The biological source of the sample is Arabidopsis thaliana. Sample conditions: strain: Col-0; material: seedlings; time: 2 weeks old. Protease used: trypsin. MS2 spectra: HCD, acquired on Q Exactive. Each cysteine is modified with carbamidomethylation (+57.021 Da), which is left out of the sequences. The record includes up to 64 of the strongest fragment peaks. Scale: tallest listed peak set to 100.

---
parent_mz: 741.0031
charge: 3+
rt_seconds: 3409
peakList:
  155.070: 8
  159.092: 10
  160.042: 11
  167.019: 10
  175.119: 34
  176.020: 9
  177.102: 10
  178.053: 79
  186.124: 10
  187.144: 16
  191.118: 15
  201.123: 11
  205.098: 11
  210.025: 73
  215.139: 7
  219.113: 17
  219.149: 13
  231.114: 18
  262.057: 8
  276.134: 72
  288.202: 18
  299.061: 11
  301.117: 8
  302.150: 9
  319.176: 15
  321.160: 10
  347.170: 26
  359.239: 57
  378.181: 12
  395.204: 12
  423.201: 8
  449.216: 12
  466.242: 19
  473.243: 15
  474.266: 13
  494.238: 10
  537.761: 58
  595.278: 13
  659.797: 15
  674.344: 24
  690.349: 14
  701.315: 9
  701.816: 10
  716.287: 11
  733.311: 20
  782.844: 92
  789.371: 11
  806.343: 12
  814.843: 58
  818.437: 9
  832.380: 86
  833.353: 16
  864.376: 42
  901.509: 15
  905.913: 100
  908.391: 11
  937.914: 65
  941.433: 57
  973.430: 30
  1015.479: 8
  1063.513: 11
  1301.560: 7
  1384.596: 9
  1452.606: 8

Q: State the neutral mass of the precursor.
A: 2219.987 Da [(m/z − 1.00728) × 3].

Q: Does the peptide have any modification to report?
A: Yes. Reportable: oxidation on M8.

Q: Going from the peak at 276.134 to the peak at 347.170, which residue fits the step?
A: The residue matching the gap of 71.036 is alanine (A), residue mass 71.037.

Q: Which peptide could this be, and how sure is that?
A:
  AGFAFVYM[Oxidation]EDERDAEDAIR 0.99

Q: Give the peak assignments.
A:
175.119,y1
288.202,y2
359.239,y3
474.266,y4
674.344,y6
789.371,y7
473.243,y8²⁺
537.761,y9²⁺
595.278,y10²⁺
659.797,y11²⁺
733.311,y12²⁺
814.843,y13²⁺
864.376,y14²⁺
937.914,y15²⁺
973.430,y16²⁺
276.134,b3
347.170,b4
494.238,b5
1301.560,y11-NH3
701.315,y12-CH4SO²⁺
782.844,y13-CH4SO²⁺
832.380,y14-CH4SO²⁺
905.913,y15-CH4SO²⁺
941.433,y16-CH4SO²⁺
319.176,a4
466.242,a5
423.201,internal-GFAF
701.816,y12-CH4SO²⁺ 13C

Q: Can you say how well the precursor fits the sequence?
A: Referenced to the computed m/z of 741.0004, the error is +3.7 ppm.

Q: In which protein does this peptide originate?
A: Serine/arginine-rich splicing factor RS40 (RS40, P92965), residues 35 to 53; it is shared, with other genes numbering 5.

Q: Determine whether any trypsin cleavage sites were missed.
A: The enzyme failed to cut after R12, giving a count of 1.

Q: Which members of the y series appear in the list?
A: y1, y2, y3, y4, y6, y7, y8, y9, y10, y11, y12, y13, y14, y15 and y16.